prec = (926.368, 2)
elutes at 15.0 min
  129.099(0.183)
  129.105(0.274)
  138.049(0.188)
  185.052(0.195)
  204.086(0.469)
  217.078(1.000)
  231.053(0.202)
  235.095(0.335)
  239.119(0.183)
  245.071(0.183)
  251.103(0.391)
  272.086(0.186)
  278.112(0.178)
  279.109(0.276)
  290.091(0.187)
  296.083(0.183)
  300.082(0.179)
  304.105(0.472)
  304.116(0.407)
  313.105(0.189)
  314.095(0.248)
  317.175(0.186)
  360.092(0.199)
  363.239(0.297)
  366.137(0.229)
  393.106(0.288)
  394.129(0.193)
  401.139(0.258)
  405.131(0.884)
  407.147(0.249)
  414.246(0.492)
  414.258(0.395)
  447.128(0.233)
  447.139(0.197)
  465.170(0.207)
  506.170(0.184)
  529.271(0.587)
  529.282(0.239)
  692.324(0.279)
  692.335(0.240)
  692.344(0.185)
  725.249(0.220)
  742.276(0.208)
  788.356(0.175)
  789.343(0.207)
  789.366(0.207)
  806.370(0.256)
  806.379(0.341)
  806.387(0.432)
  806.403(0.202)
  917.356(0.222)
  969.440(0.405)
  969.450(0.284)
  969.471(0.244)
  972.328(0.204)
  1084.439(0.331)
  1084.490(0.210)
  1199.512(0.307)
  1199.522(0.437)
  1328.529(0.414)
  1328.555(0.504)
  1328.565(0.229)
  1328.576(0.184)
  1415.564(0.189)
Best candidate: KVWDYNYDDESDSDT
ID confidence: very strong
Chemical formula: C79H106N18O34
Calculated mass: 1850.7119 Da
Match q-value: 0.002
Species: Homo sapiens
Measured neutral mass: 1850.721 Da
Stretches of unproven order: K1-W3, D12-S13, D14-T15
Annotation: 235.095 is y2, 304.116 is y3-H2O, 394.129 is internal YDD, 405.131 is internal SDSD, 414.246 is b3, 447.139 is internal DDES, 506.170 is y5-H2O, 529.282 is b4, 692.344 is b5, 789.366 is b6-NH3, 806.387 is b6, 917.356 is precursor-H2O^2, 969.450 is b7, 1084.490 is b8, 1199.512 is b9, 1328.555 is b10, 1415.564 is b11

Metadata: The sample derives from Homo sapiens. The sample: run type: fraction series; strain: IHW09084; material: HLA-homozygous B lymphoblastoid cells; medium: RPMI with 15% fetal bovine serum and sodium pyruvate; extract: HLA-DQ-bound peptides (SPVL3 antibody affinity eluate); fraction: RP-HPLC fraction 19. Protease treatment was omitted before the peptides were measured. Instrument for these spectra: TripleTOF 5600.